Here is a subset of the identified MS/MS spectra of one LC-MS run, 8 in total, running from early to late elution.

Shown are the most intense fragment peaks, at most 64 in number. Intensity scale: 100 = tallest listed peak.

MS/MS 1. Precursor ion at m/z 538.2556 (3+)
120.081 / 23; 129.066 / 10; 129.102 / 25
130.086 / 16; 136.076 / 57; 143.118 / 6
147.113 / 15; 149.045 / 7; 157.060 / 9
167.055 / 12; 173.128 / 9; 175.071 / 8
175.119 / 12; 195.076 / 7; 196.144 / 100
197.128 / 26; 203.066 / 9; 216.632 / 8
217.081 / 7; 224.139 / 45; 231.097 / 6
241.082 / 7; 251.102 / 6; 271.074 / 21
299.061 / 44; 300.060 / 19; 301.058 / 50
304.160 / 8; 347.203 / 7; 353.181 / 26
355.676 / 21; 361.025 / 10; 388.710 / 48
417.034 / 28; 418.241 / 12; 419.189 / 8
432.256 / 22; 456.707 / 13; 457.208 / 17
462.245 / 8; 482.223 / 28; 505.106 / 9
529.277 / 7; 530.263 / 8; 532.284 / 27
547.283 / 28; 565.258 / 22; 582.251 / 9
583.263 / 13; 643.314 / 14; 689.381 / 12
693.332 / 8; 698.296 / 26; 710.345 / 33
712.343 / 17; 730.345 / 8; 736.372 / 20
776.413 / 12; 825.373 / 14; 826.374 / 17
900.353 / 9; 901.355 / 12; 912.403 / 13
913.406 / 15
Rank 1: VRQSGDSM[+15.9949]GFNAATR
Estimated confidence: probable, 90%
Molecular formula: C64H105N23O24S; Precursor error: +1.6 ppm; Observed mass: 1611.745 Da; Order not shown by the fragments: V1-D6, G9-F10, A13-T14
What each peak is:
120.081 / 23 b2-NH3 2+; 129.066 / 10 none; 129.102 / 25 none
130.086 / 16 none; 136.076 / 57 none; 143.118 / 6 none
147.113 / 15 none; 149.045 / 7 none; 157.060 / 9 none
167.055 / 12 none; 173.128 / 9 none; 175.071 / 8 none
175.119 / 12 y1; 195.076 / 7 none; 196.144 / 100 none
197.128 / 26 none; 203.066 / 9 none; 216.632 / 8 none
217.081 / 7 none; 224.139 / 45 none; 231.097 / 6 none
241.082 / 7 none; 251.102 / 6 none; 271.074 / 21 none
299.061 / 44 none; 300.060 / 19 none; 301.058 / 50 none
304.160 / 8 none; 347.203 / 7 y3; 353.181 / 26 none
355.676 / 21 none; 361.025 / 10 none; 388.710 / 48 none
417.034 / 28 none; 418.241 / 12 y4; 419.189 / 8 none
432.256 / 22 none; 456.707 / 13 none; 457.208 / 17 none
462.245 / 8 none; 482.223 / 28 none; 505.106 / 9 none
529.277 / 7 none; 530.263 / 8 none; 532.284 / 27 y5
547.283 / 28 none; 565.258 / 22 none; 582.251 / 9 none
583.263 / 13 none; 643.314 / 14 b6; 689.381 / 12 none
693.332 / 8 none; 698.296 / 26 none; 710.345 / 33 none
712.343 / 17 b7-H2O; 730.345 / 8 b7; 736.372 / 20 y7
776.413 / 12 none; 825.373 / 14 none; 826.374 / 17 none
900.353 / 9 none; 901.355 / 12 none; 912.403 / 13 none
913.406 / 15 none

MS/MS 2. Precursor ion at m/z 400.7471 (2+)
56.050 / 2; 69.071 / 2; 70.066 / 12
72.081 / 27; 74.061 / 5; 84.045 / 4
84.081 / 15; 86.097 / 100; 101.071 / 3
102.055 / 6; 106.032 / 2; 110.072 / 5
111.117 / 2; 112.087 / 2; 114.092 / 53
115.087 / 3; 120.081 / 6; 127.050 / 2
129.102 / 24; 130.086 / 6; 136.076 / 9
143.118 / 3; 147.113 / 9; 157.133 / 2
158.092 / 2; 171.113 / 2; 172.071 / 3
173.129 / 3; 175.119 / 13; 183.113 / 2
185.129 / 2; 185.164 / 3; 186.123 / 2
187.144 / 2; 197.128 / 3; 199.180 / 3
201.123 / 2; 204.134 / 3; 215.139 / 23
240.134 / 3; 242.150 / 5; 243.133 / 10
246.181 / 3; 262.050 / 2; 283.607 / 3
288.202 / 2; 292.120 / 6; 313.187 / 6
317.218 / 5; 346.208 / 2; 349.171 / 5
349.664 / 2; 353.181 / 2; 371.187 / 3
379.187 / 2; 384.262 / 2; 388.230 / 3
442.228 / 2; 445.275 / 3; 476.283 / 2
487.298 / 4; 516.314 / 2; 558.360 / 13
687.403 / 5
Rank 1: LELQAVK
Estimated confidence: probable, 90%
Molecular formula: C36H65N9O11; Precursor error: -0.9 ppm; Observed mass: 799.480 Da; Order not shown by the fragments: none
What each peak is:
56.050 / 2 none; 69.071 / 2 none; 70.066 / 12 none
72.081 / 27 Imm-V; 74.061 / 5 none; 84.045 / 4 Imm-E-H2O
84.081 / 15 Imm-K-NH3; 86.097 / 100 Imm-L/I; 101.071 / 3 Imm-Q
102.055 / 6 Imm-E; 106.032 / 2 none; 110.072 / 5 none
111.117 / 2 none; 112.087 / 2 none; 114.092 / 53 none
115.087 / 3 none; 120.081 / 6 none; 127.050 / 2 none
129.102 / 24 y1-H2O; 130.086 / 6 y1-NH3; 136.076 / 9 none
143.118 / 3 internal AV-CO; 147.113 / 9 y1; 157.133 / 2 none
158.092 / 2 none; 171.113 / 2 internal AV; 172.071 / 3 none
173.129 / 3 none; 175.119 / 13 none; 183.113 / 2 none
185.129 / 2 none; 185.164 / 3 none; 186.123 / 2 none
187.144 / 2 none; 197.128 / 3 none; 199.180 / 3 none
201.123 / 2 none; 204.134 / 3 none; 215.139 / 23 a2
240.134 / 3 none; 242.150 / 5 internal LQ; 243.133 / 10 b2
246.181 / 3 y2; 262.050 / 2 none; 283.607 / 3 none
288.202 / 2 none; 292.120 / 6 none; 313.187 / 6 internal LQA
317.218 / 5 y3; 346.208 / 2 none; 349.171 / 5 none
349.664 / 2 none; 353.181 / 2 none; 371.187 / 3 none
379.187 / 2 none; 384.262 / 2 none; 388.230 / 3 none
442.228 / 2 internal ELQA; 445.275 / 3 y4; 476.283 / 2 none
487.298 / 4 none; 516.314 / 2 none; 558.360 / 13 y5
687.403 / 5 y6

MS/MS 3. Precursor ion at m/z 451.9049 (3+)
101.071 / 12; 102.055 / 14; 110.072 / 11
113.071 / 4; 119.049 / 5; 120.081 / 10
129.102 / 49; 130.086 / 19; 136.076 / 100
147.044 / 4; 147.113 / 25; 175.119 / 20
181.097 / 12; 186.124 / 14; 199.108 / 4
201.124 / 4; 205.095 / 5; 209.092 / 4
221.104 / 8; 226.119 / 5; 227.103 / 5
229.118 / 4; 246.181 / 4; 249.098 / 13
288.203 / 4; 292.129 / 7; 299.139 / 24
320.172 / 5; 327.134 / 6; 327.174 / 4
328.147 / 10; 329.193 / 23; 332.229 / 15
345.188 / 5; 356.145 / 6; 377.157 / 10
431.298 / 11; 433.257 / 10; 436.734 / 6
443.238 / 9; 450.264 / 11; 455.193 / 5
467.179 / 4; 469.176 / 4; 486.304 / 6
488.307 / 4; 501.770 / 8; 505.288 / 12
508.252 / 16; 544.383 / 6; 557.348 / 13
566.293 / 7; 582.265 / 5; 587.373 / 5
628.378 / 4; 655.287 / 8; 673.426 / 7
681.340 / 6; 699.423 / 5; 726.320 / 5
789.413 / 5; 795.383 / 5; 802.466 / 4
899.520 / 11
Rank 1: YYQPEELVGKK
Estimated confidence: probable, 90%
Molecular formula: C63H96N14O19; Precursor error: -3.5 ppm; Observed mass: 1352.693 Da; Order not shown by the fragments: G9-K10
What each peak is:
101.071 / 12 Imm-Q; 102.055 / 14 Imm-E; 110.072 / 11 none
113.071 / 4 none; 119.049 / 5 none; 120.081 / 10 none
129.102 / 49 y1-H2O; 130.086 / 19 y1-NH3; 136.076 / 100 Imm-Y
147.044 / 4 none; 147.113 / 25 y1; 175.119 / 20 none
181.097 / 12 none; 186.124 / 14 none; 199.108 / 4 none
201.124 / 4 none; 205.095 / 5 none; 209.092 / 4 none
221.104 / 8 none; 226.119 / 5 none; 227.103 / 5 none
229.118 / 4 none; 246.181 / 4 none; 249.098 / 13 none
288.203 / 4 none; 292.129 / 7 none; 299.139 / 24 a2
320.172 / 5 none; 327.134 / 6 b2; 327.174 / 4 none
328.147 / 10 none; 329.193 / 23 none; 332.229 / 15 y3
345.188 / 5 none; 356.145 / 6 internal PEE; 377.157 / 10 none
431.298 / 11 y4; 433.257 / 10 none; 436.734 / 6 none
443.238 / 9 none; 450.264 / 11 y8 2+; 455.193 / 5 b3
467.179 / 4 none; 469.176 / 4 none; 486.304 / 6 none
488.307 / 4 none; 501.770 / 8 none; 505.288 / 12 y9-H2O 2+
508.252 / 16 none; 544.383 / 6 y5; 557.348 / 13 none
566.293 / 7 none; 582.265 / 5 none; 587.373 / 5 none
628.378 / 4 none; 655.287 / 8 none; 673.426 / 7 y6
681.340 / 6 none; 699.423 / 5 none; 726.320 / 5 none
789.413 / 5 none; 795.383 / 5 none; 802.466 / 4 y7
899.520 / 11 y8

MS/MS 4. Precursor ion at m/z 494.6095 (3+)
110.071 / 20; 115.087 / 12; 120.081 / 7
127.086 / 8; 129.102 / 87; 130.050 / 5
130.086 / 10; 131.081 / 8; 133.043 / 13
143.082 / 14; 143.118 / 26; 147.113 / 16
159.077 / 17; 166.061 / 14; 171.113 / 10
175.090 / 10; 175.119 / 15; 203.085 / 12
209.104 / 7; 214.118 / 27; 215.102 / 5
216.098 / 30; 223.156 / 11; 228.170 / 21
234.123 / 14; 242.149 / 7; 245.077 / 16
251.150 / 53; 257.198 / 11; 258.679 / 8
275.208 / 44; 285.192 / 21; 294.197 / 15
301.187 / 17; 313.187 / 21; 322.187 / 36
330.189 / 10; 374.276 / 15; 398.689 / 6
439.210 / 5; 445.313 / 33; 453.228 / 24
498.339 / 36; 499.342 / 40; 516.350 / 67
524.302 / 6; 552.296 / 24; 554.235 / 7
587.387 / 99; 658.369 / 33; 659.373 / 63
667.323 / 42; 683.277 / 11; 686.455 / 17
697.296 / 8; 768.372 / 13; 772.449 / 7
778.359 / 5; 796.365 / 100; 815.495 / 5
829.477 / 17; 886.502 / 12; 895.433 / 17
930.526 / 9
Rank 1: LHAMVDEVAAAVKK
Estimated confidence: confident, 99%
Molecular formula: C65H112N18O19S; Precursor error: -0.3 ppm; Observed mass: 1480.807 Da; Order not shown by the fragments: L1-H2
What each peak is:
110.071 / 20 Imm-H; 115.087 / 12 internal AA-CO; 120.081 / 7 none
127.086 / 8 none; 129.102 / 87 y1-H2O; 130.050 / 5 none
130.086 / 10 y1-NH3; 131.081 / 8 none; 133.043 / 13 none
143.082 / 14 internal AA; 143.118 / 26 internal VA-CO; 147.113 / 16 y1
159.077 / 17 none; 166.061 / 14 none; 171.113 / 10 internal VA
175.090 / 10 internal AM-CO; 175.119 / 15 none; 203.085 / 12 internal AM
209.104 / 7 internal HA; 214.118 / 27 internal AAA; 215.102 / 5 internal VD
216.098 / 30 none; 223.156 / 11 none; 228.170 / 21 internal VK
234.123 / 14 none; 242.149 / 7 internal VAA; 245.077 / 16 internal DE
251.150 / 53 b2; 257.198 / 11 y2-H2O; 258.679 / 8 y5 2+
275.208 / 44 y2; 285.192 / 21 none; 294.197 / 15 y6 2+
301.187 / 17 none; 313.187 / 21 internal VAAA; 322.187 / 36 b3
330.189 / 10 none; 374.276 / 15 y3; 398.689 / 6 b7 2+
439.210 / 5 b8-H2O 2+; 445.313 / 33 y4; 453.228 / 24 b4
498.339 / 36 none; 499.342 / 40 none; 516.350 / 67 y5
524.302 / 6 a5; 552.296 / 24 b5; 554.235 / 7 none
587.387 / 99 y6; 658.369 / 33 none; 659.373 / 63 none
667.323 / 42 b6; 683.277 / 11 none; 686.455 / 17 y7
697.296 / 8 none; 768.372 / 13 a7; 772.449 / 7 none
778.359 / 5 b7-H2O; 796.365 / 100 b7; 815.495 / 5 y8
829.477 / 17 none; 886.502 / 12 none; 895.433 / 17 b8
930.526 / 9 y9

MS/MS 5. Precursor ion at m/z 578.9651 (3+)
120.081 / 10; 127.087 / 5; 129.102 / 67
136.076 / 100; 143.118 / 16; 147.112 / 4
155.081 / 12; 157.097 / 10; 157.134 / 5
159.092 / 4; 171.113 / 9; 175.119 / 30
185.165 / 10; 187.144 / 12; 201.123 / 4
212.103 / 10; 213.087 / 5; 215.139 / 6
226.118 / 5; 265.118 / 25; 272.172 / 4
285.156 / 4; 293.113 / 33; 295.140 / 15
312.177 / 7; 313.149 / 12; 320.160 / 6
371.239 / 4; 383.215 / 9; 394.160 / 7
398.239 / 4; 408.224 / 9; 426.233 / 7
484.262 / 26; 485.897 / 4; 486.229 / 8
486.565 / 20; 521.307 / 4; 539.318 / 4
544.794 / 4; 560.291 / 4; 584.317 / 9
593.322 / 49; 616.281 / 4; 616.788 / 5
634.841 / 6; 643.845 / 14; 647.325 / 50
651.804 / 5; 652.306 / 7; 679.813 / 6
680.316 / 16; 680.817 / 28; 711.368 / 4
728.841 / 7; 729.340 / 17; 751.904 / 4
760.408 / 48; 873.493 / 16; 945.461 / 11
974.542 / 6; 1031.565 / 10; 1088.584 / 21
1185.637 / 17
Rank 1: GVYETPGGTILYTAHR
Estimated confidence: confident, 99%
Molecular formula: C78H119N21O24; Precursor error: -0.1 ppm; Observed mass: 1733.873 Da; Order not shown by the fragments: G1-V2
What each peak is:
120.081 / 10 none; 127.087 / 5 internal PG-CO; 129.102 / 67 a2
136.076 / 100 Imm-Y; 143.118 / 16 none; 147.112 / 4 none
155.081 / 12 internal PG; 157.097 / 10 b2; 157.134 / 5 none
159.092 / 4 none; 171.113 / 9 none; 175.119 / 30 y1
185.165 / 10 none; 187.144 / 12 internal TI-CO; 201.123 / 4 none
212.103 / 10 internal PGG; 213.087 / 5 none; 215.139 / 6 internal TI
226.118 / 5 none; 265.118 / 25 internal YT; 272.172 / 4 none
285.156 / 4 none; 293.113 / 33 internal YE; 295.140 / 15 none
312.177 / 7 y2; 313.149 / 12 internal TPGG; 320.160 / 6 b3
371.239 / 4 none; 383.215 / 9 y3; 394.160 / 7 internal YET
398.239 / 4 none; 408.224 / 9 none; 426.233 / 7 internal PGGTI
484.262 / 26 y4; 485.897 / 4 none; 486.229 / 8 none
486.565 / 20 none; 521.307 / 4 none; 539.318 / 4 internal PGGTIL
544.794 / 4 y10 2+; 560.291 / 4 none; 584.317 / 9 y11-H2O 2+
593.322 / 49 y11 2+; 616.281 / 4 none; 616.788 / 5 none
634.841 / 6 y12-H2O 2+; 643.845 / 14 y12 2+; 647.325 / 50 y5
651.804 / 5 none; 652.306 / 7 none; 679.813 / 6 none
680.316 / 16 none; 680.817 / 28 none; 711.368 / 4 none
728.841 / 7 none; 729.340 / 17 none; 751.904 / 4 none
760.408 / 48 y6; 873.493 / 16 y7; 945.461 / 11 none
974.542 / 6 y8; 1031.565 / 10 y9; 1088.584 / 21 none
1185.637 / 17 y11

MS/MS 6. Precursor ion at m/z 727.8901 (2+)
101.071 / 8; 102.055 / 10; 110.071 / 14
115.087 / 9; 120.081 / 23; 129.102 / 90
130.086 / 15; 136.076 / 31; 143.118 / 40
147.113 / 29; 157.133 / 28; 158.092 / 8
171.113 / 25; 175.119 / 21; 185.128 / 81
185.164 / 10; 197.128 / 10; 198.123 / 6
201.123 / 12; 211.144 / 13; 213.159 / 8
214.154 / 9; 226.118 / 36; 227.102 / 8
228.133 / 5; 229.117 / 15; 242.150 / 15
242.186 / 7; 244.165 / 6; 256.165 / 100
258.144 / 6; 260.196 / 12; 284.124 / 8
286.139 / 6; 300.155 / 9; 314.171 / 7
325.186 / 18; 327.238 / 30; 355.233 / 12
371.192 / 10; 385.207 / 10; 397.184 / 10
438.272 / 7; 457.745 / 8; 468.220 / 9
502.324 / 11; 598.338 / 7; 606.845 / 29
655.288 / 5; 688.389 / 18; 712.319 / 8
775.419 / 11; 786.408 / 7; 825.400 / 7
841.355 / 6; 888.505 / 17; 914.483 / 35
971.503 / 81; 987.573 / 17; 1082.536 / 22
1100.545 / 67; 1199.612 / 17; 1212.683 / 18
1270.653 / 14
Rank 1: LAAVEGPEGEELLK
Estimated confidence: confident, 99%
Molecular formula: C64H107N15O23; Precursor error: -0.5 ppm; Observed mass: 1453.766 Da; Order not shown by the fragments: L1-A2, P7-E8, G9-E10, E11-L12
What each peak is:
101.071 / 8 none; 102.055 / 10 Imm-E; 110.071 / 14 none
115.087 / 9 none; 120.081 / 23 none; 129.102 / 90 y1-H2O
130.086 / 15 y1-NH3; 136.076 / 31 none; 143.118 / 40 internal AV-CO
147.113 / 29 y1; 157.133 / 28 a2; 158.092 / 8 none
171.113 / 25 internal AV; 175.119 / 21 none; 185.128 / 81 b2
185.164 / 10 none; 197.128 / 10 none; 198.123 / 6 none
201.123 / 12 internal VE-CO; 211.144 / 13 none; 213.159 / 8 none
214.154 / 9 none; 226.118 / 36 none; 227.102 / 8 internal PE
228.133 / 5 none; 229.117 / 15 internal VE; 242.150 / 15 internal AAV
242.186 / 7 y2-H2O; 244.165 / 6 none; 256.165 / 100 b3
258.144 / 6 none; 260.196 / 12 y2; 284.124 / 8 internal EGP
286.139 / 6 internal VEG; 300.155 / 9 internal AVE; 314.171 / 7 none
325.186 / 18 none; 327.238 / 30 a4; 355.233 / 12 b4
371.192 / 10 internal AAVE; 385.207 / 10 none; 397.184 / 10 none
438.272 / 7 none; 457.745 / 8 y8 2+; 468.220 / 9 none
502.324 / 11 y4; 598.338 / 7 none; 606.845 / 29 none
655.288 / 5 internal PEGEEL; 688.389 / 18 y6; 712.319 / 8 none
775.419 / 11 none; 786.408 / 7 none; 825.400 / 7 none
841.355 / 6 none; 888.505 / 17 none; 914.483 / 35 y8
971.503 / 81 y9; 987.573 / 17 none; 1082.536 / 22 y10-H2O
1100.545 / 67 y10; 1199.612 / 17 y11; 1212.683 / 18 none
1270.653 / 14 y12

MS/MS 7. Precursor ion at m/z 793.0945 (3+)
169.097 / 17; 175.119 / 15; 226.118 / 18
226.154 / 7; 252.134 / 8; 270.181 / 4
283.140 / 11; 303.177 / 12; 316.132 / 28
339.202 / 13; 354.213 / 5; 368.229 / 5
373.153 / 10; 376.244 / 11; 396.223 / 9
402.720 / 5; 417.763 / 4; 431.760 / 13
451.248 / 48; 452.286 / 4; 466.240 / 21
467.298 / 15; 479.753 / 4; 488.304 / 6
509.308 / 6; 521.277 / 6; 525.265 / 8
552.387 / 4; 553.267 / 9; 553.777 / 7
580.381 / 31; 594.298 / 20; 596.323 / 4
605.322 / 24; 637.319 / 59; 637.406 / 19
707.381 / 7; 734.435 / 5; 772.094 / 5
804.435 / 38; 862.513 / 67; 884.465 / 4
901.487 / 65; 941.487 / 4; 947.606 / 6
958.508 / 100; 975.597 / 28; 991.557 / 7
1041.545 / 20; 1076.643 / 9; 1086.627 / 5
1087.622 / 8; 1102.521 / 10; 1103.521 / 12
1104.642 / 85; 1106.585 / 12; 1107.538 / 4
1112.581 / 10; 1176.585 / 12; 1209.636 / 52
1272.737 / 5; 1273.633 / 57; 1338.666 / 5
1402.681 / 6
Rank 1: KPQIIGPQIEPAM[+15.9949]GPPLQYQR
Estimated confidence: confident, 99%
Molecular formula: C107H173N29O30S; Precursor error: -0.3 ppm; Observed mass: 2376.262 Da; Order not shown by the fragments: K1-P2, P7-Q8
What each peak is:
169.097 / 17 b3-NH3 2+; 175.119 / 15 y1; 226.118 / 18 internal PQ
226.154 / 7 b2; 252.134 / 8 internal GPP; 270.181 / 4 none
283.140 / 11 internal GPQ; 303.177 / 12 y2; 316.132 / 28 internal PAM[+15.9949]
339.202 / 13 internal PQI; 354.213 / 5 b3; 368.229 / 5 none
373.153 / 10 internal PAM[+15.9949]G; 376.244 / 11 none; 396.223 / 9 internal IGPQ
402.720 / 5 y6 2+; 417.763 / 4 none; 431.760 / 13 b8 2+
451.248 / 48 y7 2+; 452.286 / 4 internal PQII; 466.240 / 21 y3
467.298 / 15 b4; 479.753 / 4 y8 2+; 488.304 / 6 b9 2+
509.308 / 6 internal PQIIG; 521.277 / 6 none; 525.265 / 8 none
552.387 / 4 a5; 553.267 / 9 none; 553.777 / 7 none
580.381 / 31 b5; 594.298 / 20 y4; 596.323 / 4 none
605.322 / 24 y11-CH4SO 2+; 637.319 / 59 y11 2+; 637.406 / 19 b6
707.381 / 7 y5; 734.435 / 5 none; 772.094 / 5 none
804.435 / 38 y6; 862.513 / 67 b8; 884.465 / 4 y7-NH3
901.487 / 65 y7; 941.487 / 4 y8-NH3; 947.606 / 6 a9
958.508 / 100 y8; 975.597 / 28 b9; 991.557 / 7 none
1041.545 / 20 y9-CH4SO; 1076.643 / 9 a10; 1086.627 / 5 b10-H2O
1087.622 / 8 b10-NH3; 1102.521 / 10 none; 1103.521 / 12 none
1104.642 / 85 b10; 1106.585 / 12 none; 1107.538 / 4 none
1112.581 / 10 y10-CH4SO; 1176.585 / 12 y10; 1209.636 / 52 y11-CH4SO
1272.737 / 5 b12; 1273.633 / 57 y11; 1338.666 / 5 none
1402.681 / 6 y12

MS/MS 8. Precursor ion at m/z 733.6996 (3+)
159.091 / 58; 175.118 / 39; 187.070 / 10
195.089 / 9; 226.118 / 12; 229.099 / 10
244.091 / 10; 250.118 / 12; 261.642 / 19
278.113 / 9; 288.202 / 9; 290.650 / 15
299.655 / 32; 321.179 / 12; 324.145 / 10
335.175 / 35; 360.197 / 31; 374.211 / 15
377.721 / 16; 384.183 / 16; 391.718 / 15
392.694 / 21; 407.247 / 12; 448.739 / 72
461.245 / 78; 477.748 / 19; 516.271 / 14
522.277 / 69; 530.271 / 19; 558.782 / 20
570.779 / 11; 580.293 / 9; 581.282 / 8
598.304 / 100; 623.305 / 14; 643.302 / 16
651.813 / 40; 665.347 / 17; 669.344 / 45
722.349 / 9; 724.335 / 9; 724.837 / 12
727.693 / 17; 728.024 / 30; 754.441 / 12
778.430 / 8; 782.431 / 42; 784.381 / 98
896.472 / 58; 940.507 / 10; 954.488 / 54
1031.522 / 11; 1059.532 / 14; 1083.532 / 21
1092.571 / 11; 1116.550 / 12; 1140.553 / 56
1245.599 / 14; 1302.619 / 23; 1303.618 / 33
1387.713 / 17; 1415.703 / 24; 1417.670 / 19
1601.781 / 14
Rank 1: RIHDFINYGEGLWHTGQR
Estimated confidence: confident, 99%
Molecular formula: C99H143N31O27; Precursor error: +0.0 ppm; Observed mass: 2198.077 Da; Order not shown by the fragments: R1-H3, G16-Q17
What each peak is:
159.091 / 58 Imm-W; 175.118 / 39 y1; 187.070 / 10 internal GE
195.089 / 9 none; 226.118 / 12 none; 229.099 / 10 none
244.091 / 10 internal GEG; 250.118 / 12 internal NY-CO; 261.642 / 19 b4 2+
278.113 / 9 internal NY; 288.202 / 9 none; 290.650 / 15 y5-H2O 2+
299.655 / 32 y5 2+; 321.179 / 12 none; 324.145 / 10 internal WH
335.175 / 35 b5 2+; 360.197 / 31 y3; 374.211 / 15 none
377.721 / 16 none; 384.183 / 16 y6-NH3 2+; 391.718 / 15 b6 2+
392.694 / 21 y6 2+; 407.247 / 12 b3; 448.739 / 72 b7 2+
461.245 / 78 y4; 477.748 / 19 y8 2+; 516.271 / 14 none
522.277 / 69 b4; 530.271 / 19 b8 2+; 558.782 / 20 b9 2+
570.779 / 11 y10 2+; 580.293 / 9 y5-H2O; 581.282 / 8 y5-NH3
598.304 / 100 y5; 623.305 / 14 b10 2+; 643.302 / 16 b11-NH3 2+
651.813 / 40 b11 2+; 665.347 / 17 none; 669.344 / 45 b5
722.349 / 9 none; 724.335 / 9 none; 724.837 / 12 none
727.693 / 17 precursor-H2O 3+; 728.024 / 30 precursor-NH3 3+; 754.441 / 12 none
778.430 / 8 none; 782.431 / 42 b6; 784.381 / 98 y6
896.472 / 58 b7; 940.507 / 10 none; 954.488 / 54 y8
1031.522 / 11 none; 1059.532 / 14 b8; 1083.532 / 21 y9
1092.571 / 11 none; 1116.550 / 12 b9; 1140.553 / 56 y10
1245.599 / 14 b10; 1302.619 / 23 b11; 1303.618 / 33 y11
1387.713 / 17 a12; 1415.703 / 24 b12; 1417.670 / 19 none
1601.781 / 14 b13

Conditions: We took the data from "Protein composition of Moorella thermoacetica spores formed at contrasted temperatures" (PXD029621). In terms of species, the sample is from Moorella thermoacetica ATCC 39073. The study asks how sporulation temperature affects the structure and protein composition of Moorella thermoacetica spores. Spores were produced at the optimal (55 °C) or low-limit (45 °C) temperature, and total spore protein extracts were compared by label-free shotgun proteomics on three biological replicates per temperature. Recorded for this sample: strain: ATCC 39073; material: spores; treatment: sporulation at 55 °C; medium: meat liver agar; extract: total spore protein extract. The proteins were cleaved with trypsin. Fragment spectra were generated by HCD and measured on Exactive Plus.